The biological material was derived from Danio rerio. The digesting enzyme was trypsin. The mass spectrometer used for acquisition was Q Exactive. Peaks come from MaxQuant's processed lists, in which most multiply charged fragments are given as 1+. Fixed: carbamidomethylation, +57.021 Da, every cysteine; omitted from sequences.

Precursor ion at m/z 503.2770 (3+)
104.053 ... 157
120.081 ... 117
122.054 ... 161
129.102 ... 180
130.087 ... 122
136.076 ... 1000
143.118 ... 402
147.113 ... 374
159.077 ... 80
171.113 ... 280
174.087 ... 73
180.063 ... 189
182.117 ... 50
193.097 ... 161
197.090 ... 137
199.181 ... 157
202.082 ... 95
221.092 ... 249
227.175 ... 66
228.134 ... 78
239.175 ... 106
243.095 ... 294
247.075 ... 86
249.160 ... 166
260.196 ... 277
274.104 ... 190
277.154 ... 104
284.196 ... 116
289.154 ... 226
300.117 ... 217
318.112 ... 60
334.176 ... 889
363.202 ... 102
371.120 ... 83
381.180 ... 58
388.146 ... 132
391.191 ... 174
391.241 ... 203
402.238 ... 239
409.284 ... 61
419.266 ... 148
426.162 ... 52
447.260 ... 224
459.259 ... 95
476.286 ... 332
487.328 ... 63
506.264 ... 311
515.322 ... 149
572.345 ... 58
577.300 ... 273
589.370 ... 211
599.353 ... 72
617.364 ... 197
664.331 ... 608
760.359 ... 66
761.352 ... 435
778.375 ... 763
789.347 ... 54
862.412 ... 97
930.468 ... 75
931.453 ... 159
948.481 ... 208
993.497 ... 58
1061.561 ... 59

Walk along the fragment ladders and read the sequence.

Neutral mass 1506.809 Da (precursor m/z 503.2770, 3+).

y ladder from the C-terminus, baseline water + proton = 19.018:
y1 147.113: +128.095 = K
y2 260.196: +113.083 = L/I
y3 391.241: +131.045 = M
y4 506.264: +115.023 = D
y5 577.300: +71.036 = A
y6 664.331: +87.031 = S
y7 778.375: +114.044 = N
y9 948.481: +170.106 = a mass that would fit A + V, or G + L/I
y10 1061.561: +113.080 = L/I
How far from the last y ion to MH+? 446.26 = a gap, not read here

b ladder as read from the N-terminus, with a proton (1.007) as the base:
b2 171.113: +170.106 = a mass that would fit A + V, or G + L/I
b3 334.176: +163.063 = Y
b4 447.260: +113.084 = L/I
b6 617.364: +170.104 = a mass that would fit A + V, or G + L/I

b 617.364 plus y 948.481 differs from the neutral mass plus two protons by 57.02 = G
b 617.364 plus y 778.375 differs from the neutral mass plus two protons by 113.08 = L/I

So far the sequence reads [170.106]YLLGLNSADMLK, with masses in place of the unread parts. Read L as L or I.

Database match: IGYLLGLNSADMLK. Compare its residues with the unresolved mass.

IG accounts for the 170.106 gap (calc. 170.106).
Total: 1506.812 Da calculated, 1506.809 Da from the precursor.

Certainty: high, 99%
Interpreted peaks: immonium M = 104.053, y1-H2O = 129.102, y1-NH3 = 130.087, immonium Y = 136.076, a2 = 143.118, y1 = 147.113, internal SA = 159.077, b2 = 171.113, internal NS-CO = 174.087, internal GY-CO = 193.097, internal LL-CO = 199.181, internal NS = 202.082, internal GY = 221.092, internal LL = 227.175, internal LN = 228.134, internal DM = 247.075, internal YL-CO = 249.160, y2 = 260.196, internal SAD = 274.104, internal YL = 277.154, internal LLG = 284.196, y5 2+ = 289.154, internal ADM = 318.112, b3 = 334.176, y7-NH3 2+ = 381.180, internal NSAD = 388.146, y3 = 391.241, a4 = 419.266, b4 = 447.260, y4 = 506.264, y5 = 577.300, a6 = 589.370, b6-H2O = 599.353, b6 = 617.364, y6 = 664.331, y7-H2O = 760.359, y7-NH3 = 761.352, y7 = 778.375, y9-H2O = 930.468, y9-NH3 = 931.453, y9 = 948.481, y10 = 1061.561